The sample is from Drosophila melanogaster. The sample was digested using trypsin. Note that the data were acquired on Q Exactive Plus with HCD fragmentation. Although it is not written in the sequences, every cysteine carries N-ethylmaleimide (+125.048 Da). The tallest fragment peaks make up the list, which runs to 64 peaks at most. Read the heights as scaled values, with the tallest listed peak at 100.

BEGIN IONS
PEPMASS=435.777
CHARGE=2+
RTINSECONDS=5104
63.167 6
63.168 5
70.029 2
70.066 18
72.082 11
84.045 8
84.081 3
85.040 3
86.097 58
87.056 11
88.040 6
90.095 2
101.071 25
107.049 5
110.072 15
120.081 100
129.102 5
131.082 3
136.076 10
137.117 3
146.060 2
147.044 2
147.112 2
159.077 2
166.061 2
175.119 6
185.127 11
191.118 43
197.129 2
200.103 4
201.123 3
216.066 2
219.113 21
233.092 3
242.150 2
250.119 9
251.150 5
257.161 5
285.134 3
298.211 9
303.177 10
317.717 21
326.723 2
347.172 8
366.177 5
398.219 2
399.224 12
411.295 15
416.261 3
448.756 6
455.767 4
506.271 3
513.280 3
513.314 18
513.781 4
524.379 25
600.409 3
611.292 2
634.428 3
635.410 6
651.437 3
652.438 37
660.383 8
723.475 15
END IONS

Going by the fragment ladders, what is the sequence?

Converting the precursor at m/z 435.777 (2+) to neutral mass gives 869.539 Da.

Reading from the C-terminal end, the y series starts at water plus a proton (19.018):
y1 185.127: +166.109 = R(+10.01)
y2 298.211: +113.084 = L/I
y3 411.295: +113.084 = L/I
y4 524.379: +113.084 = L/I
y5 652.438: +128.059 = Q
y6 723.475: +71.037 = A
From the final y ion to the whole peptide (MH+): 147.07 = F

Reading the b ions from the N-terminus, with a proton (1.007) as the start:
b2 219.113: +218.106 = a gap (could be A + F, in either order)
b3 347.172: +128.059 = Q

This spectrum was matched to FAQLLLR[+10.0083], which has a computed mass of 869.536 Da. Telling L from I takes more than these masses.

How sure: 99%
Labelled peaks: 84.045 is imm(Q-17); 86.097 is imm(L/I); 101.071 is imm(Q); 120.081 is imm(F); 185.127 is y1; 191.118 is a2; 200.103 is internal-AQ; 219.113 is b2; 242.150 is internal-QL; 298.211 is y2; 326.723 is y5^2+; 347.172 is b3; 411.295 is y3; 524.379 is y4; 635.410 is y5-17; 652.438 is y5; 723.475 is y6